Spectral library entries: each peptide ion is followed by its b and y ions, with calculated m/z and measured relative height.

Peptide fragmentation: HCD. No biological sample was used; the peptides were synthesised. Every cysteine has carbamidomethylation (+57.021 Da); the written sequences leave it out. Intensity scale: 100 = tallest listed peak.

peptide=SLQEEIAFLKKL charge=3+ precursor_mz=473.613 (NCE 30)
132.102 : 15 <y1>
201.123 : 100 <b2>
260.197 : 70 <y2>
324.726 : 25 <y5++>
329.182 : 20 <b3>
360.244 : 30 <y6++>
388.292 : 30 <y3>
481.308 : 25 <y8++>
501.376 : 30 <y4>
545.829 : 80 <y9++>
609.858 : 60 <y10++>
648.444 : 50 <y5>
719.481 : 80 <y6>
961.608 : 30 <y8>

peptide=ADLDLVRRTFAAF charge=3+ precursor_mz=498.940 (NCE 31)
166.086 : 26 <y1>
187.071 : 14 <b2>
237.123 : 5 <y2>
484.277 : 2 <y8++>
540.819 : 21 <y9++>
594.330 : 4 <b10++>
598.333 : 33 <y10++>
629.849 : 21 <b11++>
654.875 : 100 <y11++>
665.367 : 31 <b12++>
712.378 : 73 <y6>

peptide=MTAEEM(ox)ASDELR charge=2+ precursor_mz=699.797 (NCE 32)
175.119 : 32 <y1>
233.095 : 57 <b2>
288.203 : 48 <y2>
304.133 : 17 <b3>
417.246 : 37 <y3>
419.192 : 8 <y7++>
433.175 : 17 <b4>
483.713 : 8 <y8++>
532.273 : 30 <y4>
548.235 : 3 <y9++>
562.218 : 5 <b5>
583.753 : 9 <y10++>
619.305 : 78 <y5>
634.277 : 7 <y11++>
690.342 : 100 <y6>
709.253 : 2 <b6>
780.290 : 1 <b7>
837.377 : 59 <y7>
966.420 : 60 <y8>
1095.462 : 40 <y9>
1166.499 : 44 <y10>
1267.547 : 12 <y11>

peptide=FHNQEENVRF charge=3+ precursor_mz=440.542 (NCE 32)
166.086 : 36 <y1>
285.135 : 73 <b2>
322.187 : 31 <y2>
399.178 : 30 <b3>
421.256 : 35 <y3>
527.236 : 32 <b4>
535.299 : 100 <y4>
577.771 : 4 <b9++>
656.279 : 20 <b5>
664.341 : 54 <y5>
785.321 : 3 <b6>
793.384 : 9 <y6>

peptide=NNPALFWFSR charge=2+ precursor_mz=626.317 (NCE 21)
175.119 : 2 <y1>
229.093 : 57 <b2>
262.151 : 6 <y2>
326.146 : 4 <b3>
397.183 : 13 <b4>
409.219 : 12 <y3>
510.267 : 14 <b5>
512.274 : 100 <y8++>
569.296 : 8 <y9++>
595.299 : 23 <y4>
657.336 : 6 <b6>
742.367 : 44 <y5>
843.415 : 2 <b7>
855.451 : 20 <y6>
926.488 : 8 <y7>
1023.541 : 86 <y8>

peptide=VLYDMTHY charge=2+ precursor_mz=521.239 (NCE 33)
182.081 : 35 <y1>
213.160 : 28 <b2>
319.140 : 78 <y2>
420.188 : 21 <y3>
551.228 : 20 <y4>
666.255 : 41 <y5>
829.319 : 100 <y6>
942.403 : 20 <y7>

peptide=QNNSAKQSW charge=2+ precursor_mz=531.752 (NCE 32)
205.097 : 100 <y1>
243.109 : 22 <b2>
292.129 : 82 <y2>
357.152 : 8 <b3>
420.188 : 15 <y3>
429.707 : 9 <b8++>
444.184 : 2 <b4>
515.221 : 8 <b5>
548.283 : 40 <y4>
619.320 : 32 <y5>
643.316 : 16 <b6>
706.352 : 26 <y6>
771.374 : 6 <b7>
820.395 : 22 <y7>
858.406 : 11 <b8>
934.438 : 12 <y8>

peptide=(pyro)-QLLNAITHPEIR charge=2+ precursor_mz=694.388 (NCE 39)
175.119 : 25 <y1>
225.123 : 6 <b2>
288.203 : 28 <y2>
338.207 : 25 <b3>
376.706 : 4 <y6++>
417.246 : 5 <y3>
433.248 : 2 <y7++>
452.250 : 26 <b4>
468.767 : 2 <y8++>
514.298 : 100 <y4>
523.287 : 63 <b5>
525.788 : 2 <y9++>
636.372 : 2 <b6>
651.357 : 36 <y5>
737.419 : 2 <b7>
752.405 : 74 <y6>
865.489 : 31 <y7>
936.526 : 20 <y8>
1050.569 : 16 <y9>

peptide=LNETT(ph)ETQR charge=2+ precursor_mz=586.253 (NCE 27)
175.119 : 13 <y1>
228.134 : 98 <b2>
303.178 : 31 <y2>
357.177 : 40 <b3>
357.645 : 3 <y5++>
408.168 : 3 <y6++>
458.225 : 13 <b4>
472.690 : 4 <y7++>
529.711 : 16 <y8++>
714.282 : 85 <y5>
815.329 : 100 <y6>
944.372 : 70 <y7>
1058.415 : 28 <y8>

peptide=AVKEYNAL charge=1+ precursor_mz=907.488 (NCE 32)
171.113 : 8 <b2>
299.208 : 24 <b3>
317.182 : 6 <y3>
428.250 : 100 <b4>
480.245 : 17 <y4>
591.314 : 57 <b5>
705.357 : 27 <b6>
737.383 : 59 <y6>
776.394 : 38 <b7>
836.451 : 6 <y7>

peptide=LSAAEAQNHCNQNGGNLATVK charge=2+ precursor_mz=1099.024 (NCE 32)
147.113 : 57 <y1>
201.123 : 15 <b2>
246.181 : 48 <y2>
272.160 : 21 <b3>
343.198 : 22 <b4>
347.229 : 100 <y3>
418.266 : 80 <y4>
472.240 : 20 <b5>
531.350 : 29 <y5>
543.277 : 21 <b6>
645.393 : 20 <y6>
671.336 : 16 <b7>
702.414 : 15 <y7>
706.839 : 11 <y13++>
719.810 : 10 <b13++>
748.321 : 7 <b14++>
759.436 : 39 <y8>
763.860 : 13 <y14++>
785.379 : 17 <b8>
827.889 : 10 <y15++>
833.853 : 36 <b16++>
863.408 : 42 <y16++>
890.395 : 29 <b17++>
922.438 : 37 <b9>
927.929 : 13 <y17++>
963.448 : 26 <y18++>
976.437 : 7 <b19++>
998.966 : 12 <y19++>
1001.537 : 15 <y10>
1042.482 : 17 <y20++>
1115.580 : 30 <y11>
1196.511 : 24 <b11>
1275.611 : 52 <y12>
1324.570 : 28 <b12>
1412.670 : 46 <y13>
1438.613 : 24 <b13>
1495.634 : 7 <b14>
1526.713 : 29 <y14>
1552.656 : 10 <b15>
1654.771 : 7 <y15>
1666.699 : 19 <b16>
1725.809 : 7 <y16>
1779.783 : 12 <b17>
1850.820 : 15 <b18>

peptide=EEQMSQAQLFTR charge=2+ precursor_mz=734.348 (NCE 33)
175.119 : 16 <y1>
259.092 : 10 <b2>
276.167 : 21 <y2>
387.151 : 27 <b3>
423.235 : 35 <y3>
518.192 : 3 <b4>
536.319 : 29 <y4>
605.224 : 1 <b5>
664.378 : 29 <y5>
735.415 : 57 <y6>
804.319 : 1 <b7>
863.473 : 34 <y7>
950.505 : 100 <y8>
1081.546 : 50 <y9>
1209.604 : 13 <y10>

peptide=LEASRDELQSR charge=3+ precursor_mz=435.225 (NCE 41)
175.119 : 100 <y1>
243.134 : 18 <b2>
262.151 : 33 <y2>
374.185 : 5 <y6++>
390.210 : 32 <y3>
452.236 : 4 <y7++>
495.752 : 10 <y8++>
503.294 : 46 <y4>
531.270 : 52 <y9++>
595.792 : 16 <y10++>
632.336 : 40 <y5>
672.331 : 16 <b6>
747.363 : 54 <y6>
801.374 : 15 <b7>